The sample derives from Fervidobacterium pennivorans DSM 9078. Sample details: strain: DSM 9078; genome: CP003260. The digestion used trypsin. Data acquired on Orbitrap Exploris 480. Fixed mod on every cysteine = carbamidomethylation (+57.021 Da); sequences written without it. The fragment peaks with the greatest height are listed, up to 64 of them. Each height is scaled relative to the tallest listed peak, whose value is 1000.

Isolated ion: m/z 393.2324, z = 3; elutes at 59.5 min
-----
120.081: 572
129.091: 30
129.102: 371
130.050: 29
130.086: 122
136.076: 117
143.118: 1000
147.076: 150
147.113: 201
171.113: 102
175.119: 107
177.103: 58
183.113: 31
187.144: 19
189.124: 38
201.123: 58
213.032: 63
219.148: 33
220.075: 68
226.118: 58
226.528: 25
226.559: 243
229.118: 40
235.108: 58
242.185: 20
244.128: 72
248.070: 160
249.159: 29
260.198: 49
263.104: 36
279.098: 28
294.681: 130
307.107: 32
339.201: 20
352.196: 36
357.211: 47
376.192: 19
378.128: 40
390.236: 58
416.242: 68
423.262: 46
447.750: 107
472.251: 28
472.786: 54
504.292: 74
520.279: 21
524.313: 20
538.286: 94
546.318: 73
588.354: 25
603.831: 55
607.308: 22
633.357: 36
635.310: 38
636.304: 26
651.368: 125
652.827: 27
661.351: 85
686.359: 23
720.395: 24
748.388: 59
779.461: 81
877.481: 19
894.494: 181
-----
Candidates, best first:
  GIIDKIDYIK - 0.99
PTMs: none
Precursor error: -0.0 ppm
Matched intensity: 53%
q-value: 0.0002
Protein match: Alpha-amylase (Ferpe_1956, H9UER2)
Position in protein: 86-95
Neutral mass: 1176.675 Da
Residues the ladder does not order: G1-I2
What each peak is:
147.113 y1
260.198 y2
423.262 y3
538.286 y4
651.368 y5
779.461 y6
390.236 y6++
894.494 y7
447.750 y7++
504.292 y8++
171.113 b2
129.102 y1-H2O
130.086 y1-NH3
242.185 y2-H2O
520.279 y4-H2O
633.357 y5-H2O
143.118 a2
201.123 internal ID-CO
229.118 internal ID
244.128 internal DK
279.098 internal DY
357.211 internal IDK
136.076 imm Y